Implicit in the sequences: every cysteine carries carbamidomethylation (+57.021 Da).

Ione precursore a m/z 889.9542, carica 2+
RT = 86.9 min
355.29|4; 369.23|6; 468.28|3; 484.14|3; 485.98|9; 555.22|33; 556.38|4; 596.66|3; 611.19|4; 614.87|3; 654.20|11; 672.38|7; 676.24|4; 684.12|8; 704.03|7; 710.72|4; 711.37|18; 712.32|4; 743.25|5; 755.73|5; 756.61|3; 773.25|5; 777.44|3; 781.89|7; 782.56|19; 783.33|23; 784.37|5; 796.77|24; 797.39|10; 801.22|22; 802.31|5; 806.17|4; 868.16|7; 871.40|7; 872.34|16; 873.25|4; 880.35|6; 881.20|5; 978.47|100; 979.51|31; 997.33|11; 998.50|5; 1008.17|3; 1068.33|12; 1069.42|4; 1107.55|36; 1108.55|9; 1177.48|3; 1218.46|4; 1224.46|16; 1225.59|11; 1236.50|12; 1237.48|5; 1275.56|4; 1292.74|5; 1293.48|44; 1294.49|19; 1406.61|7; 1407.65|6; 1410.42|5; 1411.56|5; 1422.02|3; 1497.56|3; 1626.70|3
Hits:
1. VSWLGEEPVAGVWSEK[Label:13C(6)] | 99%
PTMs: a heavy SILAC label on K16
Elemental formula: C76[13C]6H121N19O25
Precursor mass error: -2.5 ppm
Share of listed intensity explained: 82%
Source protein: Glutamate-rich WD repeat-containing protein 1 (Grwd1, Q810D6)
Position in protein: 157-172
Protein's organism: Mus musculus
Precursor neutral mass: 1777.894 Da
Order taken from the database: V1-S2, P8-V9, G11-V12
Peak annotations:
355.29|4 "?"; 369.23|6 "y3"; 468.28|3 "b4-H2O"; 484.14|3 "?"; 485.98|9 "b4"; 555.22|33 "y4"; 556.38|4 "y4 isotope"; 596.66|3 "?"; 611.19|4 "?"; 614.87|3 "?"; 654.20|11 "y5 or b6-H2O"; 672.38|7 "b6"; 676.24|4 "?"; 684.12|8 "?"; 704.03|7 "y13++"; 710.72|4 "?"; 711.37|18 "y6"; 712.32|4 "y6 isotope"; 743.25|5 "?"; 755.73|5 "?"; 756.61|3 "?"; 773.25|5 "a7"; 777.44|3 "?"; 781.89|7 "?"; 782.56|19 "y7"; 783.33|23 "b7-H2O"; 784.37|5 "b7-H2O isotope"; 796.77|24 "y14++"; 797.39|10 "?"; 801.22|22 "b7"; 802.31|5 "b7 isotope"; 806.17|4 "?"; 868.16|7 "?"; 871.40|7 "?"; 872.34|16 "?"; 873.25|4 "?"; 880.35|6 "b8-H2O"; 881.20|5 "?"; 978.47|100 "y9"; 979.51|31 "y9 isotope"; 997.33|11 "b9"; 998.50|5 "b9 isotope"; 1008.17|3 "?"; 1068.33|12 "b10"; 1069.42|4 "b10 isotope"; 1107.55|36 "y10"; 1108.55|9 "y10 isotope"; 1177.48|3 "?"; 1218.46|4 "y11-H2O"; 1224.46|16 "b12"; 1225.59|11 "b12 isotope"; 1236.50|12 "y11"; 1237.48|5 "y11 isotope"; 1275.56|4 "y12-H2O"; 1292.74|5 "?"; 1293.48|44 "y12"; 1294.49|19 "y12 isotope"; 1406.61|7 "y13"; 1407.65|6 "y13 isotope"; 1410.42|5 "b13"; 1411.56|5 "b13 isotope"; 1422.02|3 "?"; 1497.56|3 "b14"; 1626.70|3 "b15"

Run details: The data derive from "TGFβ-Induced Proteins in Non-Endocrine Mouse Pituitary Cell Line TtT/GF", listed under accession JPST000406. The material is from Mus musculus. Conditions of this sample: strain: TtT/GF; material: cultured cells; silac mix: vehicle (light) and TGFβ (heavy); fraction: fraction 3. The protease here was trypsin. Source instrument: LTQ Orbitrap. Expect fragment mass errors of up to 0.5 m/z.